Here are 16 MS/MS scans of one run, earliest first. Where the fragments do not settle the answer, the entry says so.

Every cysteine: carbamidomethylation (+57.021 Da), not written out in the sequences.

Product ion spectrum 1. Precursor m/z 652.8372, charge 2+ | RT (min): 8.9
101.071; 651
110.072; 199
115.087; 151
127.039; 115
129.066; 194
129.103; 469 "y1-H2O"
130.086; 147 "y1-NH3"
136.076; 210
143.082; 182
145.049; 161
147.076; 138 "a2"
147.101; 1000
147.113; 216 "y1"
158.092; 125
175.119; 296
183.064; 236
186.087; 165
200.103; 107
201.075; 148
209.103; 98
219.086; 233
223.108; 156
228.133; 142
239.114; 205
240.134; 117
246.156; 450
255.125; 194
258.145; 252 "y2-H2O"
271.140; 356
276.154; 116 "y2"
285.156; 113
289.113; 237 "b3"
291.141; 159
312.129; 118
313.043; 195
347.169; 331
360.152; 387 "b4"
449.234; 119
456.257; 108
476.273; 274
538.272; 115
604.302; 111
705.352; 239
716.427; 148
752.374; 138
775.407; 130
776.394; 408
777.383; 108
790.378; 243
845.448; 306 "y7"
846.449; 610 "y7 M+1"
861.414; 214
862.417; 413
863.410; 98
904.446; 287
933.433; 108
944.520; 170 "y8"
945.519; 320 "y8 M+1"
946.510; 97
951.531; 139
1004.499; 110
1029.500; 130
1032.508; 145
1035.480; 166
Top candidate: SSNAVANLRDEK as its M+1 isotope
Estimated confidence: 0.65
Observed mass: 1303.660 Da (M+1 peak)

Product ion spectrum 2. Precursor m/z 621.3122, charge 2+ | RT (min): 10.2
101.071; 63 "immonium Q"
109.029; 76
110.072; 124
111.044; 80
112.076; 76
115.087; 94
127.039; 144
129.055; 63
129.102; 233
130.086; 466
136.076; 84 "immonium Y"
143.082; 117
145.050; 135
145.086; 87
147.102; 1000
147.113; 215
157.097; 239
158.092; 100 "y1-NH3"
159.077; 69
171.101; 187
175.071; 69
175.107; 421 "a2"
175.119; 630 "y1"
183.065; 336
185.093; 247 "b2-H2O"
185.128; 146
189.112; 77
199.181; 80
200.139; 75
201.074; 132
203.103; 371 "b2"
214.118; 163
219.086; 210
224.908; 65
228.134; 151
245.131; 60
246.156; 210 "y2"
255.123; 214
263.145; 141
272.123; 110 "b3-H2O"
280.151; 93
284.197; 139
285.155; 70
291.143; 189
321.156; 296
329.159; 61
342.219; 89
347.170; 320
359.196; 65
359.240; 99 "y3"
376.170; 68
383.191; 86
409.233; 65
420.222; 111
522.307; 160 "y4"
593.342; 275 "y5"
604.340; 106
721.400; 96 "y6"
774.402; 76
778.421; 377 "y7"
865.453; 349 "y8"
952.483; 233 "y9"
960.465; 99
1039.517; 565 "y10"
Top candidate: TTSSSGQAYIAR
Estimated confidence: 0.99
Bond coverage: 10 of 11
Observed mass: 1240.610 Da

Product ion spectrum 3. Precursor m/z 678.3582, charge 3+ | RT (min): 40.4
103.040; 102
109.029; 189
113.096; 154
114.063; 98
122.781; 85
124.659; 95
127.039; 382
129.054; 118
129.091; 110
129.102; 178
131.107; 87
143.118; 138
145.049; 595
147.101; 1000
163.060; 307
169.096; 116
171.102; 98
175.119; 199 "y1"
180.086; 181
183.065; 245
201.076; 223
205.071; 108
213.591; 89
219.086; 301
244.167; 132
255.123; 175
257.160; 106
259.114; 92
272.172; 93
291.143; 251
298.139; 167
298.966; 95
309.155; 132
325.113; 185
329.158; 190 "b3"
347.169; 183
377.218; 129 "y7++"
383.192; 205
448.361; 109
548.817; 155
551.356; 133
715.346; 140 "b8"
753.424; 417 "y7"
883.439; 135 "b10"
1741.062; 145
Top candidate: RGDGSGGKPAPAEVPAAPLER as its M+1 isotope
Estimated confidence: 0.85
Bond coverage: 5 of 20
From protein: Flagellar associated protein (CHLRE_09g387689v5, A0A2K3DDV4)
Observed mass: 2032.053 Da (M+1 peak)

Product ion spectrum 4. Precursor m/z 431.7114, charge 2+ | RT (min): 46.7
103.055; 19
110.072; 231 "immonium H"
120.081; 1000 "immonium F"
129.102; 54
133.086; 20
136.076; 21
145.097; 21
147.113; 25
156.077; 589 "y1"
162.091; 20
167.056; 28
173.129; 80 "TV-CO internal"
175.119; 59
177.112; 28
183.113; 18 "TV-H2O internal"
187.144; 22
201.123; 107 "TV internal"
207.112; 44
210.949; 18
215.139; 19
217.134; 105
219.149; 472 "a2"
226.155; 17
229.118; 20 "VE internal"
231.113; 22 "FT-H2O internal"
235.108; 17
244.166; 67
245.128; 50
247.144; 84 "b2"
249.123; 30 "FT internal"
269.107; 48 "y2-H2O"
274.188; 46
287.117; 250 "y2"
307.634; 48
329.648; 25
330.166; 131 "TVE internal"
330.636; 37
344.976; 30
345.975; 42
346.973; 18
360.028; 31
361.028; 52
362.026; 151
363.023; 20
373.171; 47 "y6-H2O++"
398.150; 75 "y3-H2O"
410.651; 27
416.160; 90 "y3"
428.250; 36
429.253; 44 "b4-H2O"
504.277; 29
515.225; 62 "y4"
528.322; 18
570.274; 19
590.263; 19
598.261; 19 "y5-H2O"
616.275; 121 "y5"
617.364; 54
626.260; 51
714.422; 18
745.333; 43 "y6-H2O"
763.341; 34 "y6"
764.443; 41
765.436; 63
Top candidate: VFTVEMH
Estimated confidence: 0.99
Bond coverage: 6 of 6
Observed mass: 861.408 Da

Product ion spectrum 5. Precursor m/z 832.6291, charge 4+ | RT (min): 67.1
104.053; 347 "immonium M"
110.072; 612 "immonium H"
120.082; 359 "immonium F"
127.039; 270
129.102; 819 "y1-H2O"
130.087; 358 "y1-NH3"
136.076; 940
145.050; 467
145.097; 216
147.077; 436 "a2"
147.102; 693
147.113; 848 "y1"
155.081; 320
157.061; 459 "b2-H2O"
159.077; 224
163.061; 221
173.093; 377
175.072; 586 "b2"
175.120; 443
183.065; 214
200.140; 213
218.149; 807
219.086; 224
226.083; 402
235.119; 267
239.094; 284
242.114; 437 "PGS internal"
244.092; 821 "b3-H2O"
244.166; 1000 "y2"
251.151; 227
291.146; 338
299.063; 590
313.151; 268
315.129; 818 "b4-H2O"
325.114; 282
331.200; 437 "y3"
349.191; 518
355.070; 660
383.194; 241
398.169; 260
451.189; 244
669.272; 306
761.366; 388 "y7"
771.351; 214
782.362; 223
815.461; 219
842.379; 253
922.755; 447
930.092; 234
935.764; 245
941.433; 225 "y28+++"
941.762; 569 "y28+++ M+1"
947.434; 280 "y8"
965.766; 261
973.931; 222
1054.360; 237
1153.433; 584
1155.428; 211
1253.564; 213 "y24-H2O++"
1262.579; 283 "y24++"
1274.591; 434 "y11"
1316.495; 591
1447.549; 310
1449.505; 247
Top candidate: SSSATAGPGSPHTATAGGGSFHEAQQWNANMSPK as its M+1 isotope
Estimated confidence: 0.80
Next best: SSSATAGPGSPHTATAGGGSFHEAQ(+0.98)QWNANMSPK, 0.05
From protein: WW domain-containing protein (CHLRE_06g278234v5, A0A2K3DP80)
Observed mass: 3326.487 Da (M+1 peak)

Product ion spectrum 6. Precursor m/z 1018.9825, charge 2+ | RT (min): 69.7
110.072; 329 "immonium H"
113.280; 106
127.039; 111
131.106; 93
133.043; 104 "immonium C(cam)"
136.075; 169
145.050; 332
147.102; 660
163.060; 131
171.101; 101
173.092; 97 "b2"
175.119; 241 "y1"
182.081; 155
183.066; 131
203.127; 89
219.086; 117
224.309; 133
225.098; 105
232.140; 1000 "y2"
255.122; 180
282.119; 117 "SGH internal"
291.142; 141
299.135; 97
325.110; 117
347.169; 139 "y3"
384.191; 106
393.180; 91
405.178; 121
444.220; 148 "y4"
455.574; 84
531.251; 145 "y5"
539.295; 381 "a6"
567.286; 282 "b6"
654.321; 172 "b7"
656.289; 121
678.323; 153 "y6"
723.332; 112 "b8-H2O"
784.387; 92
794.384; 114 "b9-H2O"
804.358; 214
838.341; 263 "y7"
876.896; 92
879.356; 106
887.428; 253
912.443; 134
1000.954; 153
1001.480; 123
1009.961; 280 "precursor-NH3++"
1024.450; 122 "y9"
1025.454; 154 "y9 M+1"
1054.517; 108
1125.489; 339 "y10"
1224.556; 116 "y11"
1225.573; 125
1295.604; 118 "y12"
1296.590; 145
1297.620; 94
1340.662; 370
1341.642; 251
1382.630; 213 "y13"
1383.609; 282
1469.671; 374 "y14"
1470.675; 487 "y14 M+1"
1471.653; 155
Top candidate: ATLSGHSSAVTSVCFSPDGR as its M+1 isotope
Estimated confidence: 0.99
Bond coverage: 14 of 19
From protein: Uncharacterized protein (CHLRE_08g364000v5, A0A2K3DGQ3)
Observed mass: 2035.950 Da (M+1 peak)

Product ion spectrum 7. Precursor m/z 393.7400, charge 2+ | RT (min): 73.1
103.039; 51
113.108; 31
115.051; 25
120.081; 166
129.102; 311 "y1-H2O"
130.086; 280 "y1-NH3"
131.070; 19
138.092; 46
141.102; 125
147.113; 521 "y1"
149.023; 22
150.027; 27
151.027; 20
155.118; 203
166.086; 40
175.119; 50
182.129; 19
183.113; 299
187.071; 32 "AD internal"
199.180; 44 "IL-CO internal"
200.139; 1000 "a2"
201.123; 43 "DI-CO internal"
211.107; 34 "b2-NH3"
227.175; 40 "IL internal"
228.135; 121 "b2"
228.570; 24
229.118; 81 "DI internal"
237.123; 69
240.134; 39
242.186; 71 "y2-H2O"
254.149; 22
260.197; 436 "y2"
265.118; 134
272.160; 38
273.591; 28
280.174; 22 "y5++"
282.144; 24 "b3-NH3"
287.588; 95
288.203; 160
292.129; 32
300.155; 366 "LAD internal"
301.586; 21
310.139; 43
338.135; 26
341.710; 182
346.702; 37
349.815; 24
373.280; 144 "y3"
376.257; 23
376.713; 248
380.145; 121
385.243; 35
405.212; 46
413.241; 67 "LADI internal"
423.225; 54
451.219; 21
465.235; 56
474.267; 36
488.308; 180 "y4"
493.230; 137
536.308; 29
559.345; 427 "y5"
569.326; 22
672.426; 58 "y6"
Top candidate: NLADILK
Estimated confidence: 0.99
Bond coverage: 6 of 6
From protein: Radial spoke protein 11 (PF25, Q27YU3)
Observed mass: 785.465 Da

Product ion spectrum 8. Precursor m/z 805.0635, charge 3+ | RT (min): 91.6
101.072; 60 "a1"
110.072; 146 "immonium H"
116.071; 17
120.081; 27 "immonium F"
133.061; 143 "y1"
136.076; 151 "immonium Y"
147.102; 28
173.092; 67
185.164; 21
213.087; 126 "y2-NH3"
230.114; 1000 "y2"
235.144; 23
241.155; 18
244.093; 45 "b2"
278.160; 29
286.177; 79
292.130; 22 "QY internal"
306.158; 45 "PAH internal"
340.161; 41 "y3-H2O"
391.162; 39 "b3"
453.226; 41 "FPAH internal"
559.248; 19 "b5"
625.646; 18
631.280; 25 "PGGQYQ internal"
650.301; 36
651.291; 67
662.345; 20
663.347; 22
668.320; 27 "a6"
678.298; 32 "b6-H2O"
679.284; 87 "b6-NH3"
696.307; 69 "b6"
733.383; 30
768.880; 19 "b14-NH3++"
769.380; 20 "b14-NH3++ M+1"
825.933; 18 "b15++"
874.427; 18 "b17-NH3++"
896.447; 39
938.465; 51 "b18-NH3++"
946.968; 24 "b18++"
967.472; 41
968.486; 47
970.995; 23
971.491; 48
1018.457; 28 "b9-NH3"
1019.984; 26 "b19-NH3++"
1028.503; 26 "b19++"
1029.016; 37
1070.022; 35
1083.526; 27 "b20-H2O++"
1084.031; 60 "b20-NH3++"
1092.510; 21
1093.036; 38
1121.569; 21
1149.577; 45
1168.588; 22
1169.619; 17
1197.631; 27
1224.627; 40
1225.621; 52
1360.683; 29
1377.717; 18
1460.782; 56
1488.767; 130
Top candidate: QDFPAHPIEPRPPAPGGQYQPN
Estimated confidence: 0.90
Bond coverage: 9 of 21
From protein: Uncharacterized protein (CHLRE_14g613550v5, A0A2K3CXE3)
Observed mass: 2412.169 Da

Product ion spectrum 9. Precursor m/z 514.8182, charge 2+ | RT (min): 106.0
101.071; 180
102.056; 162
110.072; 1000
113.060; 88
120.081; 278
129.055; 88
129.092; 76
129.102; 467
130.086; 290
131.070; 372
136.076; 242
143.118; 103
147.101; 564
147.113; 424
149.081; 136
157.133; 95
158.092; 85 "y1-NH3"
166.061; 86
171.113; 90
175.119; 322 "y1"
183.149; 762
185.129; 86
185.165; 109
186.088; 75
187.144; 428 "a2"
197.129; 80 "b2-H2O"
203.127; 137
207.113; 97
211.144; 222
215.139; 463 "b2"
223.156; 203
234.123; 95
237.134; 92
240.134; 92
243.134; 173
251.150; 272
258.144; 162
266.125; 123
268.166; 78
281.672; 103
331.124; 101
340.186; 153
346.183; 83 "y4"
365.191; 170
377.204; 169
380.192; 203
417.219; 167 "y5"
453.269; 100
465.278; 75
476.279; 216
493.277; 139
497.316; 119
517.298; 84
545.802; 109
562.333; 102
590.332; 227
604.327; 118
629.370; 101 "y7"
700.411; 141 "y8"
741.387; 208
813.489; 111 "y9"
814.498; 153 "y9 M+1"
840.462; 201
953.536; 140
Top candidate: TLLALVAGGGR as its M+1 isotope
Estimated confidence: 0.99
Bond coverage: 6 of 10
From protein: Uncharacterized protein (CHLRE_08g366101v5, A0A2K3DGV6)
Observed mass: 1027.622 Da (M+1 peak)

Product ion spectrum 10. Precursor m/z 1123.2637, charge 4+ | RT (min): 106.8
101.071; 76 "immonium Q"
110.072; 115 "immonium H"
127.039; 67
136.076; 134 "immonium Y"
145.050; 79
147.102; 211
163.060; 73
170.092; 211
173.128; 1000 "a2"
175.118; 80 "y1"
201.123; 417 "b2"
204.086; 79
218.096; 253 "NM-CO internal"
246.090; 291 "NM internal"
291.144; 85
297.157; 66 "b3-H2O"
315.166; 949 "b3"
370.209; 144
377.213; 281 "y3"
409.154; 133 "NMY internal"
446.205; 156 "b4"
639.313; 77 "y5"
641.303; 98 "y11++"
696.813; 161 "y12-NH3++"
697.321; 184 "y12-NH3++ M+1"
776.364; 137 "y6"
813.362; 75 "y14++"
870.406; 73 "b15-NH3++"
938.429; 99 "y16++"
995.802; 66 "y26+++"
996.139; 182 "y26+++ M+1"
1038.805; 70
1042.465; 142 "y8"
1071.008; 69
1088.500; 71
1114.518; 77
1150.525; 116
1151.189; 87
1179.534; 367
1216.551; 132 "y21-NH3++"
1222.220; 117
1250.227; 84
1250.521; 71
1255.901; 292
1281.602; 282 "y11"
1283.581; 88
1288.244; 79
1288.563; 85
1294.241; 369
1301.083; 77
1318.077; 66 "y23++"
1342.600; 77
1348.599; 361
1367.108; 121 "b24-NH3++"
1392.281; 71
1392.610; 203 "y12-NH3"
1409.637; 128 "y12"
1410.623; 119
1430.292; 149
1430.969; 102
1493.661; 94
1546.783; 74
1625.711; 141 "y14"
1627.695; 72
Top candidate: TVNMYDTQSSTFQPRPEGPFEAEHITDQPAAHEHFDTTR as its M+2 isotope
Estimated confidence: 0.85
Bond coverage: 14 of 38
From protein: Uncharacterized protein (CHLRE_12g545850v5, A8IY81)
Observed mass: 4489.026 Da (M+2 peak)

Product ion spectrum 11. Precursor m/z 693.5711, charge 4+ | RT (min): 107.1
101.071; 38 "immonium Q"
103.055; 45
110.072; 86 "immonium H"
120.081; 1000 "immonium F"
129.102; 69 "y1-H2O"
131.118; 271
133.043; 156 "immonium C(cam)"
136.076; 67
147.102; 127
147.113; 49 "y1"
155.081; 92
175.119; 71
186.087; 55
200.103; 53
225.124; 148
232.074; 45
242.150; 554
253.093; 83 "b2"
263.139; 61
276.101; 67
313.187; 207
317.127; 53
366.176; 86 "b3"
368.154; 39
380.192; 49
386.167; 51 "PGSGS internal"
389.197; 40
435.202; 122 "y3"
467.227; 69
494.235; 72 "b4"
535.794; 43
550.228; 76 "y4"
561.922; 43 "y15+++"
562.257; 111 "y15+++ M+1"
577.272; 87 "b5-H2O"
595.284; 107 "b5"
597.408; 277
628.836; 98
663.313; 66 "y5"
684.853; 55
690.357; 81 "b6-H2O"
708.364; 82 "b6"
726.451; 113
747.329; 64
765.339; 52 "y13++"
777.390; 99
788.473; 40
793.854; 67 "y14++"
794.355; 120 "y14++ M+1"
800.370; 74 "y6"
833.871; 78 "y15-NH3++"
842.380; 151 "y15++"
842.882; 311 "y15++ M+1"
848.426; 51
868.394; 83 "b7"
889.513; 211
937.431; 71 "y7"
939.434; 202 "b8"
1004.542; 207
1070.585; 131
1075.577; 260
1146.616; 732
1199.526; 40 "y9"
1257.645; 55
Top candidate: DHLQTLCAFPGSGSVFDHHLDCQK as its M+2 isotope
Estimated confidence: 0.99
Bond coverage: 17 of 23
From protein: AAA+ ATPase domain-containing protein (CHLRE_14g627576v5, A0A2K3CYE9)
Observed mass: 2770.255 Da (M+2 peak)

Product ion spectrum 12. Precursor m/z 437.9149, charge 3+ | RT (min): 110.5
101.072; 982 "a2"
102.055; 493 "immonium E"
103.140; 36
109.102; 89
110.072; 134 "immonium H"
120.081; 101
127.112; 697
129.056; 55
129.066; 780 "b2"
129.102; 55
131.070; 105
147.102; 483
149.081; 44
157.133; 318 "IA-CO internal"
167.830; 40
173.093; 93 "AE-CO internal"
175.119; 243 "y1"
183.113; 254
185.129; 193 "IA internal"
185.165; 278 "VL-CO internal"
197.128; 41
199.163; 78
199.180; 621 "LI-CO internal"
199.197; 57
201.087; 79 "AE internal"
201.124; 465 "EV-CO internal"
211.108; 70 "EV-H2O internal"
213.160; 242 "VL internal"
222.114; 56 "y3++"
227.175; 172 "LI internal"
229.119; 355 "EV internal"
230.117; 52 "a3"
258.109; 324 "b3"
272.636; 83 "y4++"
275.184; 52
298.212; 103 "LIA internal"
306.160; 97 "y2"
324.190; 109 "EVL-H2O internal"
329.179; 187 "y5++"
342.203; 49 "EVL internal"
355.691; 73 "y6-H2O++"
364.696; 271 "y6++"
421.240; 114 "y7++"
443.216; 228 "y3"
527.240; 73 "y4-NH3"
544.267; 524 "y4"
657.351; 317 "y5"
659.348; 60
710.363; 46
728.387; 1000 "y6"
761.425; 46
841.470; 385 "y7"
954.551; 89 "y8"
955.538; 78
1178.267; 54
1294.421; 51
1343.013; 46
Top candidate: GAEVLIALTHMR as its M+1 isotope
Estimated confidence: 0.99
Bond coverage: 10 of 11
From protein: 5'-nucleotidase (CHLRE_03g180450v5, A0A2K3DXP6)
Observed mass: 1310.723 Da (M+1 peak)

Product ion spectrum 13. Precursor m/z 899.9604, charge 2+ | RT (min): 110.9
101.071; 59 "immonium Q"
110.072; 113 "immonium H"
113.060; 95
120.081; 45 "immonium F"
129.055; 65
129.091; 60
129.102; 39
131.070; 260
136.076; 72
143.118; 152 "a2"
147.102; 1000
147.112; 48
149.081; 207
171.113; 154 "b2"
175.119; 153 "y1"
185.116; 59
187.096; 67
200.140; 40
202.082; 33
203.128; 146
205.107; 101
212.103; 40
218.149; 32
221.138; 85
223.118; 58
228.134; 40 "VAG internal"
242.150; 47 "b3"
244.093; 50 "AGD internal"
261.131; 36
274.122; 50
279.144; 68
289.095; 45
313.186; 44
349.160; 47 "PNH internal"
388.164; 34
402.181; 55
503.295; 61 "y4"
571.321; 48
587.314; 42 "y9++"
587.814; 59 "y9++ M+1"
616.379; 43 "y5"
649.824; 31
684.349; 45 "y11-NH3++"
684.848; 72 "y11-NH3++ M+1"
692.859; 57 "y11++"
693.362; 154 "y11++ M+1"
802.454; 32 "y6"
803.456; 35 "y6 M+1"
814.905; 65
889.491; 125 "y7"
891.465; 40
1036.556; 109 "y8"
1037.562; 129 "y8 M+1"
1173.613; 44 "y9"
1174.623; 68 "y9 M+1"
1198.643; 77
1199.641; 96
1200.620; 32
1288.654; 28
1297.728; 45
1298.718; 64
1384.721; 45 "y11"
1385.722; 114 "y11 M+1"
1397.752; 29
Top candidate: AVAGDPNHFSWLSQLR as its M+1 isotope
Estimated confidence: 0.99
Bond coverage: 10 of 15
From protein: AAA+ ATPase domain-containing protein (CHLRE_16g685450v5, A0A2K3CUR8)
Observed mass: 1797.906 Da (M+1 peak)

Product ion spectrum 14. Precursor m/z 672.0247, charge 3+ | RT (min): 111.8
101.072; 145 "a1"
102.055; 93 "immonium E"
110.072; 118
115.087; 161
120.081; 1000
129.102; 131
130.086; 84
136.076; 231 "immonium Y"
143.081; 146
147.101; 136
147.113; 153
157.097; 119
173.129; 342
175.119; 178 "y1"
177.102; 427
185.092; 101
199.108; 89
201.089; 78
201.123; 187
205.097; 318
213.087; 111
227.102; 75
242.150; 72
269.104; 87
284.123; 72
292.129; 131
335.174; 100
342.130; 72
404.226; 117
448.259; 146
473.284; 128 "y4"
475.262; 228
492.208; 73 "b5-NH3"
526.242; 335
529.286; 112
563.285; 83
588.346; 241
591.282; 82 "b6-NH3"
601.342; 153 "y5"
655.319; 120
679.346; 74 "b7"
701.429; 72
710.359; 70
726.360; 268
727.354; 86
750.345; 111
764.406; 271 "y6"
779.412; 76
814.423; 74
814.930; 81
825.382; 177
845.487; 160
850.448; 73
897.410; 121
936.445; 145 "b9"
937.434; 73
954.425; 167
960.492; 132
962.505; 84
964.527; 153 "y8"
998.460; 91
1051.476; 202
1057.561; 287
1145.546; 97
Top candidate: QPGPEVAEQLSIYQANLR as its M+1 isotope
Estimated confidence: 0.85
Bond coverage: 7 of 17
Observed mass: 2013.052 Da (M+1 peak)

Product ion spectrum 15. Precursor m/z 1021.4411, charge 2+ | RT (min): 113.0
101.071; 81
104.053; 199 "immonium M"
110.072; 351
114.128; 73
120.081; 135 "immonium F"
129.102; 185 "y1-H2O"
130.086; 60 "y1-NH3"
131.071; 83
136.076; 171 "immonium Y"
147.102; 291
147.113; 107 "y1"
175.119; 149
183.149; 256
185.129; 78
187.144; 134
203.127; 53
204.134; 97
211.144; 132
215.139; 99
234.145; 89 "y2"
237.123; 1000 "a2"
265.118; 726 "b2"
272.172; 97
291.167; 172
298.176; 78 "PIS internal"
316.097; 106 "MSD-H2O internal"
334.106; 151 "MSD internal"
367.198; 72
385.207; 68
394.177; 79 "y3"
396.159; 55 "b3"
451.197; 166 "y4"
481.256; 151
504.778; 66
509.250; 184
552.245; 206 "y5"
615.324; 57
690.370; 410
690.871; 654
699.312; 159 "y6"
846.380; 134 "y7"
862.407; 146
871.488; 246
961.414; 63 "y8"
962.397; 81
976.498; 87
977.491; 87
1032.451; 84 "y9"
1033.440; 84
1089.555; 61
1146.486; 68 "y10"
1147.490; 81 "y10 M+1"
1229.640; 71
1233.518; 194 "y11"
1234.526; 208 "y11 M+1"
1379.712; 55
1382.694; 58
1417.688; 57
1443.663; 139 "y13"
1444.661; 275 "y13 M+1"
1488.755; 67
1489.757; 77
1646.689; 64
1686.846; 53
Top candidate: TYMSDPISNADFFTGCSK as its M+1 isotope
Estimated confidence: 0.99
Bond coverage: 14 of 17
Observed mass: 2040.868 Da (M+1 peak)

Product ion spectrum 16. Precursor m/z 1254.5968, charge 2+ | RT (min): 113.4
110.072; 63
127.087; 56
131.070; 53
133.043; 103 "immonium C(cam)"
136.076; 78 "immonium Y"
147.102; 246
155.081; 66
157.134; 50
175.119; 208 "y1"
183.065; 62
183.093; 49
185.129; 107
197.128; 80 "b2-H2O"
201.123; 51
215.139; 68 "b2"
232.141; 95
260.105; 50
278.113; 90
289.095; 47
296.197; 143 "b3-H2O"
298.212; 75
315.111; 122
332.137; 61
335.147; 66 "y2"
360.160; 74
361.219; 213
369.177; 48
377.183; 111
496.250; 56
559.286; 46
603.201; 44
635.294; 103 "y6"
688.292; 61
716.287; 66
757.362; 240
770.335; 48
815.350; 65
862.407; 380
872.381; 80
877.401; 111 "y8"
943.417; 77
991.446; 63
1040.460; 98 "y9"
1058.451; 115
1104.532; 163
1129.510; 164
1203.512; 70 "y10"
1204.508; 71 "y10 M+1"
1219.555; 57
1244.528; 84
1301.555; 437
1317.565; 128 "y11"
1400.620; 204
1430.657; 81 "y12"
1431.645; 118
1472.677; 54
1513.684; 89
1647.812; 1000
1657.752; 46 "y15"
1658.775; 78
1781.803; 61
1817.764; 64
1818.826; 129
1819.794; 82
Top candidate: ITVYNVCGGIINYYNQGGSVCR as its M+1 isotope
Estimated confidence: 0.85
Bond coverage: 10 of 21
From protein: Uncharacterized protein (CHLRE_17g718750v5, A0A2K3CQ70)
Observed mass: 2507.179 Da (M+1 peak)

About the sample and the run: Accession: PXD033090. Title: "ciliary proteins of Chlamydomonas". The sample material stems from Chlamydomonas reinhardtii. Recorded for this sample: strain: 21gr (CC-1690, mt+); genotype: wild type; material: cilia. Proteolytic enzyme: trypsin. Instrument: Q Exactive HF (fragmentation by HCD).